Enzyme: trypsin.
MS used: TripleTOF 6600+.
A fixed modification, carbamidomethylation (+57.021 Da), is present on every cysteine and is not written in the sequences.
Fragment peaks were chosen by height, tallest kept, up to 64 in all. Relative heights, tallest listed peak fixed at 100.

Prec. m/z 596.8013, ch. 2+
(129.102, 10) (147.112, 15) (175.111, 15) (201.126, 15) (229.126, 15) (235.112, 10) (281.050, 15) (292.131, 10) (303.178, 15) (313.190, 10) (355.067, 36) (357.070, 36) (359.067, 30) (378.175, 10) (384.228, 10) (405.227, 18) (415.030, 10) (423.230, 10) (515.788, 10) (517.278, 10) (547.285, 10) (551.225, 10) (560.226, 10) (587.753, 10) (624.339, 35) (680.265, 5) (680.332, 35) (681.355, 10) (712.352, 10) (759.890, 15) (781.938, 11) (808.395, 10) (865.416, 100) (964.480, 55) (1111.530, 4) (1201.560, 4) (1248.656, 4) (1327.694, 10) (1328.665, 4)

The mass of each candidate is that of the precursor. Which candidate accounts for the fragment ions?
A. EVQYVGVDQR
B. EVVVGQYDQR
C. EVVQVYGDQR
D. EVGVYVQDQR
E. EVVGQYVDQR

E, peptide EVVGQYVDQR. Matching the b and y ions to the spectrum gives 3 for A, 3 for B, 3 for C, 3 for D and 6 for E.

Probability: 99%
Annotated peaks:
  303.178 y2+
  517.278 y4+
  680.332 y5+
  808.395 y6+
  865.416 y7+
  964.480 y8+
  201.126 a2+